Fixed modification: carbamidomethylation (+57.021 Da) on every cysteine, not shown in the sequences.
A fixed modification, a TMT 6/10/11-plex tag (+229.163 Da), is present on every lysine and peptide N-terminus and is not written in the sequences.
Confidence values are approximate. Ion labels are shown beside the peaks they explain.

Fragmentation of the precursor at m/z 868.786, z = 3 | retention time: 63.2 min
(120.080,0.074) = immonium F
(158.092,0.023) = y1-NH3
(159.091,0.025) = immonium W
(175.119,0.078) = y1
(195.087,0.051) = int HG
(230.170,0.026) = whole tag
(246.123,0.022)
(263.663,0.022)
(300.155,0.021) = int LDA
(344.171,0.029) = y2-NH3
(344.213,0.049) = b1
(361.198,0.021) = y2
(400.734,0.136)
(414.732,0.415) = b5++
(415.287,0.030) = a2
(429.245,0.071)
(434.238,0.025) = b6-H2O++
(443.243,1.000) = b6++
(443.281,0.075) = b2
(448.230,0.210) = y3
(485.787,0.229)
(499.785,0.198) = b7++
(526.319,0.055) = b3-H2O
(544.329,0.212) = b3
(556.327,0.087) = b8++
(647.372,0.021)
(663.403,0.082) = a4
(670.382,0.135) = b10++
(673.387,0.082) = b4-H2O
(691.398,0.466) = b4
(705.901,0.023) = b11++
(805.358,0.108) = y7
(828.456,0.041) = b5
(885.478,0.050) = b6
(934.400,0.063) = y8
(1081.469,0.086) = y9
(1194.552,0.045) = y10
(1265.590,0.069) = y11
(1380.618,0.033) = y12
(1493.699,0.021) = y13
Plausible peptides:
1. NVTFHGILLDALFEGANDSWR | near certain, 99%
PTMs: only the fixed ones | Chemical formula: C116[13C]4H179N30[15N]O34 | Monoisotopic mass: 2603.3335 Da | Share of listed intensity explained: 89% | Bonds covered: 17 of 20 | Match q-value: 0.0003 | From protein: Fatty acid synthase (Fasn, P12785) | Residues: 1782-1802 | Organism: Rattus norvegicus | Observed mass: 2603.336 Da

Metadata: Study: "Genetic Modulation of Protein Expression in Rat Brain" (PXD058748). organism=Rattus norvegicus. Recorded for this sample: material: whole brain. Cleavage enzyme: trypsin. For these measurements the instrument was Orbitrap Fusion and fragmentation was done by HCD.